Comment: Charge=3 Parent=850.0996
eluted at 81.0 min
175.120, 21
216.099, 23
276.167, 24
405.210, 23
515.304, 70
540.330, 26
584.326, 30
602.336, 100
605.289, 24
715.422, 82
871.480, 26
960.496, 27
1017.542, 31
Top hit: [+229.1629]-DVASLSSQVQDTQELLAEETR
Probability: 90%
PTMs: a TMT 6/10/11-plex tag on the N-terminus | Formula: C103[13C]4H179N28[15N]O42 | Bond coverage: 9 of 20 | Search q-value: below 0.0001 | Source protein: Myosin-11a isoform X1 (myh11a, A0A8M9QFE6) | Location: 1316-1336 | Neutral mass: 2547.277 Da | Order not shown by the fragments: D1-A3, S6-Q8, V9-Q13, E14-L16, A17-E18
Peaks accounted for: 175.120 = y1, 216.099 = internal SQ, 276.167 = y2, 405.210 = y3, 515.304 = b3, 584.326 = b4-H2O, 602.336 = b4, 605.289 = y5, 715.422 = b5, 871.480 = b7-H2O, 960.496 = y8, 1017.542 = b8

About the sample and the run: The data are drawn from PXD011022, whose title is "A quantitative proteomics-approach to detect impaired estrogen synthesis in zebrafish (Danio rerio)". Sample species: Danio rerio. Conditions of this sample: material: testis; time: 21 days exposure. Digestion was done with trypsin. Data acquired on Q Exactive.